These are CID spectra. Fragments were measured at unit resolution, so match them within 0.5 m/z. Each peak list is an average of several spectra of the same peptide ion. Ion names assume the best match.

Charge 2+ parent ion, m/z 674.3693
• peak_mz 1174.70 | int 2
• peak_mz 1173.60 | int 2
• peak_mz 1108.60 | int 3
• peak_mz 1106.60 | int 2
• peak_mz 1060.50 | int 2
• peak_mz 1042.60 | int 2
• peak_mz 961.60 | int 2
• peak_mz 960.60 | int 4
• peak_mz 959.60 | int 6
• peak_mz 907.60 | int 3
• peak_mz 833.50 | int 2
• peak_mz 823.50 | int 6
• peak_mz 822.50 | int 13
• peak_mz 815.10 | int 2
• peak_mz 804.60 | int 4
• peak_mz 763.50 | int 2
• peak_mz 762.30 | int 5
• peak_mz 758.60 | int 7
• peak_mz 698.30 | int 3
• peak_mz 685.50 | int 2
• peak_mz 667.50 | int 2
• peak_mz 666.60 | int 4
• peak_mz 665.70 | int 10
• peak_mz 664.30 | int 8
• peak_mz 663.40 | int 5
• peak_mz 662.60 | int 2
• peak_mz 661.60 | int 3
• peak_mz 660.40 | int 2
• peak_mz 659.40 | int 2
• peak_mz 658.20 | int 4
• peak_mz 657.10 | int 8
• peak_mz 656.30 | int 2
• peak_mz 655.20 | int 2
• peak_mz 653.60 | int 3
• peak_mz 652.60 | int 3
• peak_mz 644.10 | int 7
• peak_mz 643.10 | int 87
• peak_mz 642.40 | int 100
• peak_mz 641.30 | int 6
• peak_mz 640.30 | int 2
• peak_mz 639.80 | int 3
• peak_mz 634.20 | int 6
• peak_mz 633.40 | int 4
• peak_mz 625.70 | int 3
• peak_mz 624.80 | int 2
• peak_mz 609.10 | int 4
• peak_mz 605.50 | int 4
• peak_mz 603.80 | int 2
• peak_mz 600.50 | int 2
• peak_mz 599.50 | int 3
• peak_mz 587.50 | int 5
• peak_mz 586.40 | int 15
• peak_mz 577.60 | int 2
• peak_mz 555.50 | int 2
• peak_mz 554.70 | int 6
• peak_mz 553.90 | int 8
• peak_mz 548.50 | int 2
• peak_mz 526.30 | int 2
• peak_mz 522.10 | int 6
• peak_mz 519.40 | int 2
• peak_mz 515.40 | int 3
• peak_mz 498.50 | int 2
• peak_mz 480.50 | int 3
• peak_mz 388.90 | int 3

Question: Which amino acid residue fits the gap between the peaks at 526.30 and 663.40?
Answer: The peaks are 137.10 apart, matching histidine (H) with residue mass 137.06.

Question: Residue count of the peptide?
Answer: 11 residues in total.

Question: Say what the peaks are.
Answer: {"515.40": "y4", "586.40": "y5 +A", "685.50": "y6 +V", "822.50": "y7 +H", "959.60": "y8 +H", "553.90": "y9++ +M[Oxidation]", "526.30": "b4", "663.40": "b5 +H", "762.30": "b6 +V", "1173.60": "b10", "1042.60": "b9-H2O", "665.70": "precursor-H2O++", "587.50": "y5 iso1", "823.50": "y7 iso1", "960.60": "y8 iso1", "1174.70": "b10 iso1"}

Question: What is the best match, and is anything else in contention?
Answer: LQM[Oxidation]HHVAQVLR
Reliability: high
Competing matches: -

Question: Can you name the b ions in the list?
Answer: b4, b5, b6 and b10.

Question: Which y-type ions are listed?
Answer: y4, y5, y6, y7, y8 and y9.

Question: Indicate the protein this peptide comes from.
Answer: Transient receptor potential cation channel subfamily M member 2 (Trpm2, E9PTA2), residues 555 to 565.

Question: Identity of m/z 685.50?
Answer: That peak, m/z 685.50, is y6: the last 6 residues (VAQVLR), charge 1+.